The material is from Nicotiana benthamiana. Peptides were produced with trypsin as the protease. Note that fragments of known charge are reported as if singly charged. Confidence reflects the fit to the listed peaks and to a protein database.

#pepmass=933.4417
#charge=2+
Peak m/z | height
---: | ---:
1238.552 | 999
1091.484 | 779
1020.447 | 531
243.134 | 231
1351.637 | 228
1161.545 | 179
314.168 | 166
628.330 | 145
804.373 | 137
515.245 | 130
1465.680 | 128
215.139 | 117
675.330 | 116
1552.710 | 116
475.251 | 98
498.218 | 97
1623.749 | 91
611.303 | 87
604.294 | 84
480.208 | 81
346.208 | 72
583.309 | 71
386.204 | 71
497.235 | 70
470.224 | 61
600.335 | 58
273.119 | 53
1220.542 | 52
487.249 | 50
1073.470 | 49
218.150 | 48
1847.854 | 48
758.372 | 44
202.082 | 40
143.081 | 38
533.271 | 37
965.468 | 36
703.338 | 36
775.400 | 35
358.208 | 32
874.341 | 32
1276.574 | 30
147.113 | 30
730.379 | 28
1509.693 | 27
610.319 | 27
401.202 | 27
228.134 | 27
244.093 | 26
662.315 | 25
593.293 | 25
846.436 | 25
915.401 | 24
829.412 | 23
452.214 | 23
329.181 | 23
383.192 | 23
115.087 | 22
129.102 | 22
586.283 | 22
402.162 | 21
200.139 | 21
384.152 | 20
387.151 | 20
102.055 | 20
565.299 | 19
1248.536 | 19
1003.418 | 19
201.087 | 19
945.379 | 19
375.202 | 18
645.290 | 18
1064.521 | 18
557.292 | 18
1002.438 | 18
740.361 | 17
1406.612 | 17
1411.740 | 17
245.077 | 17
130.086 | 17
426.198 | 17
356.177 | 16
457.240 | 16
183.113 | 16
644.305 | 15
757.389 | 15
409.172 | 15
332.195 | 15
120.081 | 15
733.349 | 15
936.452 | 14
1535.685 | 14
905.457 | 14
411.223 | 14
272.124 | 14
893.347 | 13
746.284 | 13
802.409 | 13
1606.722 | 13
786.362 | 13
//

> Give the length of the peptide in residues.
It contains 17 residues.

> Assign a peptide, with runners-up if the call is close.
LEASNLFASEEAEEQAK - 0.99

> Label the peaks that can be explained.
102.055 imm. E; 120.081 imm. F; 129.102 y1-H2O; 130.086 y1-NH3; 147.113 y1; 200.139 y2-H2O; 201.087 int EA; 202.082 int SN; 215.139 a2; 218.150 y2; 228.134 int NL; 243.134 b2; 273.119 int ASN; 314.168 b3; 329.181 y3-NH3; 332.195 int LFA; 346.208 y3; 375.202 int NLF; 383.192 b4-H2O; 386.204 int ASNL; 387.151 int EEQ; 401.202 b4; 402.162 int EASN; 457.240 y4-H2O; 475.251 y4; 487.249 a5; 497.235 b5-H2O; 498.218 b5-NH3; 515.245 b5; 586.283 y5-H2O; 600.335 a6; 604.294 y5; 610.319 b6-H2O; 611.303 b6-NH3; 628.330 b6; 675.330 y6; 733.349 y13++; 757.389 b7-H2O; 758.372 b7-NH3; 775.400 b7; 786.362 y7-H2O; 804.373 y7; 829.412 b8-NH3; 846.436 b8; 915.401 y8-H2O; 1002.438 y9-H2O; 1003.418 y9-NH3; 1020.447 y9; 1073.470 y10-H2O; 1091.484 y10; 1220.542 y11-H2O; 1238.552 y11; 1351.637 y12; 1465.680 y13; 1535.685 y14-NH3; 1552.710 y14; 1606.722 y15-NH3; 1623.749 y15

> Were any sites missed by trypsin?
None were missed.

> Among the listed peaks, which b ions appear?
b2, b3, b4, b5, b6, b7 and b8.

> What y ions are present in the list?
y1, y2, y3, y4, y5, y6, y7, y9, y10, y11, y12, y13, y14 and y15.